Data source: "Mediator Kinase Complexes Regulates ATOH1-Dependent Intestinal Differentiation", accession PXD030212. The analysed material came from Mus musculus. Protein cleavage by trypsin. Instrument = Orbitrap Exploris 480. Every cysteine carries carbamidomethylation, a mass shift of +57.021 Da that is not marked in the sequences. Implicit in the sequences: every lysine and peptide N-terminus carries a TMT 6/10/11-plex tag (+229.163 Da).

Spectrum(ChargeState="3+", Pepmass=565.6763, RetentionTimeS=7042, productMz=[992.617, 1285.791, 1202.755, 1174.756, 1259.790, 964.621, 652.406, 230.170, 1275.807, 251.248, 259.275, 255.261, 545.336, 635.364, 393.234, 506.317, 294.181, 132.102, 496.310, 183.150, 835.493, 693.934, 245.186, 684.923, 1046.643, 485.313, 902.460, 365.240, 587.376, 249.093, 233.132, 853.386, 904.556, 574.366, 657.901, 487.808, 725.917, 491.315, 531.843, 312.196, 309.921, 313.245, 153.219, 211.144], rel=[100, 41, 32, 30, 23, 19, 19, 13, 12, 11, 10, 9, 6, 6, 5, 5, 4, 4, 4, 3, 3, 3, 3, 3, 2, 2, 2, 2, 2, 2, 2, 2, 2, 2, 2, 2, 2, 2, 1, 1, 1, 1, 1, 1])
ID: YLEKPITM[Oxidation]LL, probability 99%
Modified residues: oxidation on M8 | Calculated monoisotopic mass: 1694.0094 Da | Error: -1.4 ppm | Share of listed intensity explained: 73% | Cleavages seen: 9 of 9 | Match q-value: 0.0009 | Protein: Dihydrolipoyllysine-residue acetyltransferase component of pyruvate dehydrogenase complex, mitochondrial (Dlat, Q8BMF4) | Location: 633-642 | Observed mass: 1694.007 Da | Order taken from the database: none
Ions assigned: 132.10 [y(1)+]; 183.15 [PI-CO internal]; 211.14 [PI internal]; 230.17 [whole tag]; 245.19 [y(2)+]; 249.09 [TM[Oxidation] internal]; 365.24 [a(1)+]; 393.23 [b(1)+]; 487.81 [b(4)-H2O++]; 506.32 [b(2)+]; 545.34 [b(5)++]; 635.36 [b(3)+]; 652.41 [b(7)++]; 725.92 [b(8)++]; 964.62 [a(4)+]; 992.62 [b(4)+]; 1174.76 [a(6)+]; 1202.76 [b(6)+]; 1285.79 [b(7)-H2O+]